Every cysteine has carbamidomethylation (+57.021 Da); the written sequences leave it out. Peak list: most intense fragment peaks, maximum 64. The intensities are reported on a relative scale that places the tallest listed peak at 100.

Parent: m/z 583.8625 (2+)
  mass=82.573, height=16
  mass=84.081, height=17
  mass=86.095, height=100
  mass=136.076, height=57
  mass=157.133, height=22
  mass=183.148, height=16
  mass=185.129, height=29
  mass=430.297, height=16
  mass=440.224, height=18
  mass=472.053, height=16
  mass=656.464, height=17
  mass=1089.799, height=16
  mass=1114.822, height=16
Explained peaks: {"y4": 430.297, "y6 +LL": 656.464, "b2 +IA": 185.129, "a2": 157.133, "imm(K-NH3)": 84.081, "imm(L/I)": 86.095, "imm(Y)": 136.076}
Peptide call: IAYYLLGILK
Confidence in the match: probable
Modified residues: none
Precursor mass error: -0.5 ppm
Matched intensity: 73%
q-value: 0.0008
Protein: Trk system potassium uptake protein TrkA (SP_0480, A0A0H2UNN9)
Protein positions: 236-245
Species: Streptococcus pneumoniae
Observed mass: 1165.710 Da
Residues the ladder does not order: I1-A2, G7-K10

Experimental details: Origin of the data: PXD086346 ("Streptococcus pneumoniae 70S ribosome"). Sample: Streptococcus pneumoniae TIGR4. Experimental condition: strain: TIGR4; material: purified 70S ribosome; genotype: wild type; extract: in-gel trypsin digest, three gel slices. The digest was prepared with trypsin. Data were collected on Q Exactive HF.